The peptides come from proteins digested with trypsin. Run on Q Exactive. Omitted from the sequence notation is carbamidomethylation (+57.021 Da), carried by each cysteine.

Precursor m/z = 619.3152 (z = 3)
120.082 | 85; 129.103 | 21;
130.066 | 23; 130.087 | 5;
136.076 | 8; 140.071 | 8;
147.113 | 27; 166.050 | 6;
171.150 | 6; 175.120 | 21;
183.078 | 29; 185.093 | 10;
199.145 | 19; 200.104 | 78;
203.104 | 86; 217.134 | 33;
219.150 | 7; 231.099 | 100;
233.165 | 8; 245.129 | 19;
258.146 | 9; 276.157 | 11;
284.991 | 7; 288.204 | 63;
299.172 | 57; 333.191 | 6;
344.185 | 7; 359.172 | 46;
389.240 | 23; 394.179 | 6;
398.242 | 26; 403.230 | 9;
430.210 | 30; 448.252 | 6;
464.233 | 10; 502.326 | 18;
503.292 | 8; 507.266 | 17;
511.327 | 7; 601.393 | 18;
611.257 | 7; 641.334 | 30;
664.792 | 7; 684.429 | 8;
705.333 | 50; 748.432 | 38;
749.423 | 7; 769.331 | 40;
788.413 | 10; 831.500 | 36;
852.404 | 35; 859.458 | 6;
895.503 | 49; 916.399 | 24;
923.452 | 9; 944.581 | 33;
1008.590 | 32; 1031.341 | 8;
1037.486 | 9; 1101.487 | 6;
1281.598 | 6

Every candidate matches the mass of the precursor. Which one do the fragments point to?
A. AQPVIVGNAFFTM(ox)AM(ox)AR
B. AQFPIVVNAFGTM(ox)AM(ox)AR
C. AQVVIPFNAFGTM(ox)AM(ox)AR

The answer is AQVVIPFNAFGTM(ox)AM(ox)AR, option C. Totals of matched b and y ions: 4 for A, 7 for B and 9 for C.

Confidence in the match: confident, 99%
Peaks accounted for: 175.120 = y1, 464.233 = y4, 769.331 = y7, 916.399 = y8, 1101.487 = y10, 200.104 = b2, 299.172 = b3, 398.242 = b4, 511.327 = b5, 852.404 = y8-CH4SO, 1037.486 = y10-CH4SO, 664.792 = y12-NH3++, 183.078 = b2-NH3, 359.172 = internal-PFN, 430.210 = internal-PFNA, 120.082 = Imm-F